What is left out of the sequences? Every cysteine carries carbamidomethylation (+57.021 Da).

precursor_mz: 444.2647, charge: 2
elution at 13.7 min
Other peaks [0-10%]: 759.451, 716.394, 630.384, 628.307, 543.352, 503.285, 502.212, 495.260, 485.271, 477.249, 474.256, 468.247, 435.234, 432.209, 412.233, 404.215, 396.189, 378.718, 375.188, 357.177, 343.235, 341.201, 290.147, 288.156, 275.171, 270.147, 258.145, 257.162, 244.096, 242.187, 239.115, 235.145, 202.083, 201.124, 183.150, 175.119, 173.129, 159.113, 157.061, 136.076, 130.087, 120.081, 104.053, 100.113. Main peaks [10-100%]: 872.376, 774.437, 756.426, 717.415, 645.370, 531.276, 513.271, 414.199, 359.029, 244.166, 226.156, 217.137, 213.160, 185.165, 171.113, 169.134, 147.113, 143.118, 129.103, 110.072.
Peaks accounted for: y1 147.113; y2 244.166; y3 343.235; y5 543.352; y6 630.384; y7 717.415; y8 774.437; b2 171.113; b3 258.145; b5 432.209; y1-H2O 129.103; y1-NH3 130.087; y2-H2O 226.156; y8-H2O 756.426; y8-H2O(2+) 378.718; b5-H2O 414.199; a2 143.118; a5 404.215; internal SL-CO 173.129; internal LV-CO 185.165; internal SL 201.124; internal LV 213.160; internal SSL-H2O 270.147; internal SSL 288.156; internal SSSL 375.188
Candidate sequences:
  IGSSSLVPK (confidence 0.99)
Mods: none | Elemental formula: C39H70N10O13 | Explained intensity: 63% | Bonds covered: 8 of 8 | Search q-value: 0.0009 | Source protein: Deoxyribose-phosphate aldolase, putative (PF3D7_1021600, Q8IJI7) | Neutral mass: 886.515 Da | Order taken from the database: none

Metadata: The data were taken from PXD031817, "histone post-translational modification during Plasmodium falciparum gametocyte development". The biological source of the sample is Plasmodium falciparum 3D7. Saponin-released gametocytes lysed in Triton buffer; histones acid-extracted (0.25 M HCl), TCA-precipitated, separated by SDS-PAGE, three gel slices digested with trypsin, chymotrypsin or elastase; NanoAcquity nanoLC coupled to Q Exactive Plus Orbitrap MS/MS. Sample conditions: strain: 3D7; material: gametocytes; extract: acid-extracted histones, in-gel digest. For digestion, trypsin was used. Instrument | Q Exactive Plus.